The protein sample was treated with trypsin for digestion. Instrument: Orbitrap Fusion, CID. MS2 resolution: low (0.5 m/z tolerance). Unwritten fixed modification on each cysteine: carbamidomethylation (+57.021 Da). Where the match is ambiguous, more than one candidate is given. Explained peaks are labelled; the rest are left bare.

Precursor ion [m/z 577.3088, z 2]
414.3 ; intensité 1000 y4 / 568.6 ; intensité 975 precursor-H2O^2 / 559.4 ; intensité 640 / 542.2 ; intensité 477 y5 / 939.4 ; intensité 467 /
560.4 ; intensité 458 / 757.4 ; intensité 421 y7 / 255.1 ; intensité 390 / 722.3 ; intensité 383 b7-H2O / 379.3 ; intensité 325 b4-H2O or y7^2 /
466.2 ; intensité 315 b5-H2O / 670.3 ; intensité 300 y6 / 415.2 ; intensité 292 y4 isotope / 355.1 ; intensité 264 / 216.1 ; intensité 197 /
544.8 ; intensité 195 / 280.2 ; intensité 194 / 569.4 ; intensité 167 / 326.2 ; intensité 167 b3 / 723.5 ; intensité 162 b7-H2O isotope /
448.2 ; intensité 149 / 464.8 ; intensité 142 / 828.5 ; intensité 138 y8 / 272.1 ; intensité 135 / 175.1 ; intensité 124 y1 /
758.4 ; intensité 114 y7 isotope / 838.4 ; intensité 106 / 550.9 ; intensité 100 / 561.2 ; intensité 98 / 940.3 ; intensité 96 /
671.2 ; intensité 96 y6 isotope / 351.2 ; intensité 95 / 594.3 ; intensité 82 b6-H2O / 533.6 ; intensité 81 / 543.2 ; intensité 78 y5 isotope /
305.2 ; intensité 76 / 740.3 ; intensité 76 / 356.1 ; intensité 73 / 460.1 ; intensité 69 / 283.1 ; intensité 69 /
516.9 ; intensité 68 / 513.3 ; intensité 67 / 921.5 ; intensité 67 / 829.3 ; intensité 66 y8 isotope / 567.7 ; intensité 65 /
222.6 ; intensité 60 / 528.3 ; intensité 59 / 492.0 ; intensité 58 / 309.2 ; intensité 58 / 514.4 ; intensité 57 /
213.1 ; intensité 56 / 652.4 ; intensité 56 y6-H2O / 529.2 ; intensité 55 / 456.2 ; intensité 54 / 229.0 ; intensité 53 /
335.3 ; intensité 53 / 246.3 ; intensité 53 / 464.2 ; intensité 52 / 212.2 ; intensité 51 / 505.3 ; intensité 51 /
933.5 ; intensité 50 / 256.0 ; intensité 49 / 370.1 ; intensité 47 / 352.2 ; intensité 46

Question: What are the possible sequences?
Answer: EPVASQQPAAR, 0.99

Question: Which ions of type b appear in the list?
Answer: b3.

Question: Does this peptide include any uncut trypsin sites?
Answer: None.

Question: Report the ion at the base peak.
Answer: Ion y4 is the peak at m/z 414.3: the last 4 residues (PAAR), charge 1+.